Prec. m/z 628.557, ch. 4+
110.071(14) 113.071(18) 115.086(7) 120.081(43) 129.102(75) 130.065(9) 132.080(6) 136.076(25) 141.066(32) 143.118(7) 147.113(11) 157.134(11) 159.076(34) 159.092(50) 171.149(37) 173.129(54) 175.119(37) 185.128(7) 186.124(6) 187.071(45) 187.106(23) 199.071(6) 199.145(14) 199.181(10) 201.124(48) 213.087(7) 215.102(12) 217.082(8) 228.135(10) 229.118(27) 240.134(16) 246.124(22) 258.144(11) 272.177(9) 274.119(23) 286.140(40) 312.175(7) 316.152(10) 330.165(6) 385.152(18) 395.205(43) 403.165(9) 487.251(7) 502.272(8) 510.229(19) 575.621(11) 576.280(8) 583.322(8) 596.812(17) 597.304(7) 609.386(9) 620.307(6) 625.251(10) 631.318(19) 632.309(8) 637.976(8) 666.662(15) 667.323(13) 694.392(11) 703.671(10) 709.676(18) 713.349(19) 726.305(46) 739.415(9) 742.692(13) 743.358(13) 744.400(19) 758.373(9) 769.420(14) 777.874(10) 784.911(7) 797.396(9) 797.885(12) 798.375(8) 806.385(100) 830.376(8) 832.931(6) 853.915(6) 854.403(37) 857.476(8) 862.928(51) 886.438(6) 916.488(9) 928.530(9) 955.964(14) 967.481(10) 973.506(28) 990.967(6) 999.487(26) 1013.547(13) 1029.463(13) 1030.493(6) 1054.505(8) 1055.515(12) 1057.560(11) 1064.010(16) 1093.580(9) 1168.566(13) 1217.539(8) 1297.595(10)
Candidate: ADVVESWIGEKENSLKTDDYGR
Conf.: near certain
Elemental formula: C108H167N29O40
Intensity explained: 61%
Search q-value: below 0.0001
Fragment assignments: 175.119 = y1 | 395.205 = y3 | 510.229 = y4 | 625.251 = y5 | 726.305 = y6 | 854.403 = y7 | 967.481 = y8 | 1054.505 = y9 | 1168.566 = y10 | 1297.595 = y11 | 713.349 = y12++ | 777.874 = y13++ | 806.385 = y14++ | 862.928 = y15++ | 575.621 = y15+++ | 955.964 = y16++ | 999.487 = y17++ | 666.662 = y17+++ | 1064.010 = y18++ | 709.676 = y18+++ | 742.692 = y19+++ | 187.071 = b2 | 286.140 = b3 | 576.280 = y10-NH3++ | 797.885 = y14-NH3++ | 853.915 = y15-H2O++ | 990.967 = y17-NH3++ | 159.076 = a2 | 258.144 = a3 | 171.149 = internal VV-CO | 173.129 = internal SL-CO | 187.106 = internal DV-CO | 199.071 = internal ES-H2O | 199.145 = internal VV | 201.124 = internal SL | 215.102 = internal DV | 217.082 = internal ES | 229.118 = internal VE | 246.124 = internal SW-CO | 274.119 = internal SW | 316.152 = internal VES | 385.152 = internal ESW-H2O | 403.165 = internal ESW | 136.076 = imm. Y | 159.092 = imm. W

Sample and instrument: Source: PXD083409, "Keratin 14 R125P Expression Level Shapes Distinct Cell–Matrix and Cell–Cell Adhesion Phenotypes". Origin (species): Homo sapiens. Recorded for this sample: material: integrin adhesion complexes from keratinocytes; time: 72 h culture; extract: DTBP-crosslinked integrin adhesion complex isolation, in-gel trypsin digestion. Digestion enzyme: trypsin. Tandem mass spectra were obtained on Q Exactive HF.